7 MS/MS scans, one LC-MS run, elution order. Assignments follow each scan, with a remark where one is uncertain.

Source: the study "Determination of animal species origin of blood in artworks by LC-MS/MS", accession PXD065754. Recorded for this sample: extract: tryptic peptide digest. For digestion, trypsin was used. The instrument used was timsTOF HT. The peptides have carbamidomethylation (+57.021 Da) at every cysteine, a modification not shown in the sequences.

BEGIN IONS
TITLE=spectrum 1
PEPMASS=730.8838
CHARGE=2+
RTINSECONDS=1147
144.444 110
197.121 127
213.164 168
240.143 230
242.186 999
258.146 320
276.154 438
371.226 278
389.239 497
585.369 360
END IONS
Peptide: LKECCGKPVLEK - good
Fragment matches:
b2 242.186
y2-H2O 258.146
y2 276.154
b3 371.226
y3 389.239
y5 585.369

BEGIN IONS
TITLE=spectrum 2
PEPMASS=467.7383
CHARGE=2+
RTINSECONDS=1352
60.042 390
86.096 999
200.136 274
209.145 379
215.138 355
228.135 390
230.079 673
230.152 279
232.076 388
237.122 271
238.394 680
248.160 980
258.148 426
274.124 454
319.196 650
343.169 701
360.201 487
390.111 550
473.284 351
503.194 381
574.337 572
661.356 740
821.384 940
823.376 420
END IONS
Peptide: ICDNLATK - fair
Fragment matches:
L/I immonium 86.096
int NL 228.135
int DN 230.079
y2-H2O 230.152
y2 248.160
b2 274.124
y3 319.196
int CDN 390.111
b4 503.194
y6 661.356
y7 821.384

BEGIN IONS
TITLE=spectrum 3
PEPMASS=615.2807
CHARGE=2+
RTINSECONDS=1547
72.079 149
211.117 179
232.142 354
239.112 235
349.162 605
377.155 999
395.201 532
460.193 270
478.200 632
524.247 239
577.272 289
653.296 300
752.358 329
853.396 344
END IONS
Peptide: [Gln->pyro-Glu]-QQHTVEEYGR - firm
Fragment matches:
V immonium 72.079
int HT-CO 211.117
y2 232.142
int HT 239.112
a3 349.162
b3 377.155
y3 395.201
b4-H2O 460.193
b4 478.200
y4 524.247
b5 577.272
y5 653.296
y6 752.358
y7 853.396

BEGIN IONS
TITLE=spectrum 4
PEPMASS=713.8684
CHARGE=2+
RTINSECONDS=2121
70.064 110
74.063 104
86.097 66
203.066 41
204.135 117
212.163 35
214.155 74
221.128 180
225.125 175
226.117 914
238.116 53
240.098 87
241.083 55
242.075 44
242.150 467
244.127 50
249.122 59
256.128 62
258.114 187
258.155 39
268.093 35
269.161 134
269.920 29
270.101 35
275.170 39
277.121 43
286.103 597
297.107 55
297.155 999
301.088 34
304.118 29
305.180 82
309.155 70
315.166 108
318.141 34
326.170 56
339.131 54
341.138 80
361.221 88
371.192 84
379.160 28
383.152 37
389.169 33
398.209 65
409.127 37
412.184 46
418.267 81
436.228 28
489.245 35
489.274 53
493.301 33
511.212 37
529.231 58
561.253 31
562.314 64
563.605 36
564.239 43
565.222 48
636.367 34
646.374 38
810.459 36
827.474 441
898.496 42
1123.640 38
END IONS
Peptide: DSTPGAAPQIQSVR - good
Fragment matches:
P immonium 70.064
L/I immonium 86.097
b2 203.066
int PGA 226.117
int TPG-H2O 238.116
int TPG 256.128
b3-H2O 286.103
int APQ 297.155
b3 304.118
int QSV 315.166
y3 361.221
b4-H2O 383.152
y4 489.274
b6-H2O 511.212
b6 529.231
y11++ 562.314
y7-NH3 810.459
y7 827.474
y8 898.496
y11 1123.640

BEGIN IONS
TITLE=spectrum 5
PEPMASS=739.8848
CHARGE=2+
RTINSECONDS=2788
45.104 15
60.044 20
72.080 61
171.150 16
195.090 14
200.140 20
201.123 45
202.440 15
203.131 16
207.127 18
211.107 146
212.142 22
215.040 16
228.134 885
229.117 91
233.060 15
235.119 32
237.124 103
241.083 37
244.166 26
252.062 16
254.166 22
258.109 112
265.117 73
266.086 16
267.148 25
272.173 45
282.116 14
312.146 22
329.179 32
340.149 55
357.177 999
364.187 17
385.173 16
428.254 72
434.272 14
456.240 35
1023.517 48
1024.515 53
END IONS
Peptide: VQEVPSLYYQPR - good
Fragment matches:
S immonium 60.044
V immonium 72.080
a2 200.140
int SL 201.123
b2-NH3 211.107
b2 228.134
int EV 229.117
int QE 258.109
y2 272.173
a3 329.179
b3-NH3 340.149
b3 357.177
int SLY 364.187
b4 456.240
y8 1023.517
y8 isotope 1024.515

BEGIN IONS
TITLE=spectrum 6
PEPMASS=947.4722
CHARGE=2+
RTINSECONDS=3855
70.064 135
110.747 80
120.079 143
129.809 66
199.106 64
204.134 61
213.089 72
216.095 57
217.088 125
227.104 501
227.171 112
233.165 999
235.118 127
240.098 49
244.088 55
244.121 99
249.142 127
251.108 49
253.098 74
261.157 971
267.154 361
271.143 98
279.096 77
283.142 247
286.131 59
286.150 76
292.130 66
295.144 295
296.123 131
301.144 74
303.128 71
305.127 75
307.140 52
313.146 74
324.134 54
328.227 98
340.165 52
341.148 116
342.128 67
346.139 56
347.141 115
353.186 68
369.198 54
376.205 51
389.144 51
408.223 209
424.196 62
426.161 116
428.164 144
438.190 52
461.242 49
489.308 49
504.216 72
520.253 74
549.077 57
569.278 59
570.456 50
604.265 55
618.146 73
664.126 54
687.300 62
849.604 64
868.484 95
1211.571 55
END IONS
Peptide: unassigned

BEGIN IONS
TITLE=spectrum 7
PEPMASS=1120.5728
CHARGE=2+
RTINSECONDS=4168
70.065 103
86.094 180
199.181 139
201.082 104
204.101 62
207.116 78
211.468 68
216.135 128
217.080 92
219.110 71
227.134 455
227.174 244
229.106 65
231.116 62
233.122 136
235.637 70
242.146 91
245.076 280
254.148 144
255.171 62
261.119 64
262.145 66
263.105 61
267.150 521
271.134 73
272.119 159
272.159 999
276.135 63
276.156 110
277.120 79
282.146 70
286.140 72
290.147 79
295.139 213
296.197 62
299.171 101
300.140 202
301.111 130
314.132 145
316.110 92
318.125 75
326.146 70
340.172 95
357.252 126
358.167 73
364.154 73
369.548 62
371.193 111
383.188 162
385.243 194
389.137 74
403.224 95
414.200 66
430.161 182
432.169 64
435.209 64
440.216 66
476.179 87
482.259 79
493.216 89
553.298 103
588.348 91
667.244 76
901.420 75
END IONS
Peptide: SALINADELPTDVAGGEALLDR - tentative
Fragment matches:
P immonium 70.065
L/I immonium 86.094
b3-H2O 254.148
b3 272.159
int DVA 286.140
y2 290.147
int INA 299.171
int PTD 314.132
a4 357.252
int GEAL 371.193
b4 385.243
y3 403.224
int INAD 414.200
b5-NH3 482.259
b6-NH3 553.298